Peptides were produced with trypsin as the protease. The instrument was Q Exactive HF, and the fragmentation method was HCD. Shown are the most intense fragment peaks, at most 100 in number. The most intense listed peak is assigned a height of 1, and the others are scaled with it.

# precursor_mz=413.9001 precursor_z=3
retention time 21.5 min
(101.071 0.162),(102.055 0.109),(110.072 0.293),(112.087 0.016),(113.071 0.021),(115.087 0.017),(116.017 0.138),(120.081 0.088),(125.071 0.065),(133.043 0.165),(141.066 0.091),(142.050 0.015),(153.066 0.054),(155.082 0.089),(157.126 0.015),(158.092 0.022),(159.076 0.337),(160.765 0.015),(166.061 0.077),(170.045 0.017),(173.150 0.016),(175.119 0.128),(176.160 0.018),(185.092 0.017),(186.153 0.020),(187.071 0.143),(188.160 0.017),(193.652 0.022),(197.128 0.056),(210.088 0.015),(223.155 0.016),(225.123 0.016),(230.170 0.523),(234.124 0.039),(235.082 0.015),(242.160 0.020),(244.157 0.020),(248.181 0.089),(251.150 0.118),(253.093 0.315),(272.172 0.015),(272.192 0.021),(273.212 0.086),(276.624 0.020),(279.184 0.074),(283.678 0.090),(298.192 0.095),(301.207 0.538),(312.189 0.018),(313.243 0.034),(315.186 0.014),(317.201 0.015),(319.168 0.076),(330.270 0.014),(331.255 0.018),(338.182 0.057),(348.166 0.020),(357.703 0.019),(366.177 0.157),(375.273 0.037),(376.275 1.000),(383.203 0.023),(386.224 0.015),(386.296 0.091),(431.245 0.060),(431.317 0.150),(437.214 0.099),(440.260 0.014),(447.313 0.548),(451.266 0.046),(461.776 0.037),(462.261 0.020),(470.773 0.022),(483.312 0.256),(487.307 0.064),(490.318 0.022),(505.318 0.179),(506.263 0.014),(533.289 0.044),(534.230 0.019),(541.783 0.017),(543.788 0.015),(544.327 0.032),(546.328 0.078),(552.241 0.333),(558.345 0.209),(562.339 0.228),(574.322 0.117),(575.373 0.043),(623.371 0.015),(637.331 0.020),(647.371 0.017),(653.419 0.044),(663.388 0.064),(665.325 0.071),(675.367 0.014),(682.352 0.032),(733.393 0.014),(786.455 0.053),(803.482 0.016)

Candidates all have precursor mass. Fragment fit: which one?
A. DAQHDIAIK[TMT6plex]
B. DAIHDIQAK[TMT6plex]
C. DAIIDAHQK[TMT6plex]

The answer is B. b and y ions that find a matching peak: 2 for A, 10 for B and 3 for C.

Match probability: 0.99
Ion assignments: 376.275: y1 +K[TMT6plex], 447.313: y2 +A, 575.373: y3 +Q, 803.482: y5 +DI, 470.773: y6++ +H, 187.071: b2 +DA, 437.214: b4 +IH, 552.241: b5 +D, 276.624: b5++, 665.325: b6 +I, 558.345: y3-NH3, 786.455: y5-NH3, 462.261: y6-NH3++, 534.230: b5-H2O, 159.076: a2, 637.331: a6, 366.177: internal IHD, 101.071: immonium Q, 110.072: immonium H, 230.170: tag ion